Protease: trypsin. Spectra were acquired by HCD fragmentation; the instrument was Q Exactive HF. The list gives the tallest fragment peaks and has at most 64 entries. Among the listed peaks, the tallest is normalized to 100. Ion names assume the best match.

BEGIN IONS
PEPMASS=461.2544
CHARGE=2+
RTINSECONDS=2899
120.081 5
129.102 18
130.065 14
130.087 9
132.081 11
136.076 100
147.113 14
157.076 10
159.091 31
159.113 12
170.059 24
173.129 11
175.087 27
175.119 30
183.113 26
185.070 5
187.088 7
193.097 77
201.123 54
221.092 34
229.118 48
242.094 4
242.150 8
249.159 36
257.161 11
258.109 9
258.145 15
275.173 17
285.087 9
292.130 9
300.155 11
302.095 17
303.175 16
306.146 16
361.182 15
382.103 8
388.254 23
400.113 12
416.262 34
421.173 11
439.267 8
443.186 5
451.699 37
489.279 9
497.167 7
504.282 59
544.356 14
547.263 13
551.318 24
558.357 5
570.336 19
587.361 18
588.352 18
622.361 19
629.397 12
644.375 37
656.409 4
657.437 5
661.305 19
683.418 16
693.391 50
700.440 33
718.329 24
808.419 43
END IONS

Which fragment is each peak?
{"imm(Y)": 136.08, "a2": 201.12, "y6": 693.39, "b2": 229.12, "y7": 808.42, "y4": 551.32, "y3": 388.25, "y5": 622.36, "y1-H2O": 129.10, "y2": 275.17, "internal-AAY": 306.15, "y2-NH3": 258.15, "y1": 147.11, "b3": 300.16, "internal-DAAY": 421.17, "y2-H2O": 257.16, "y1-NH3": 130.09, "internal-DAA": 258.11}

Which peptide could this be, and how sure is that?
LDAAYLQK, near certain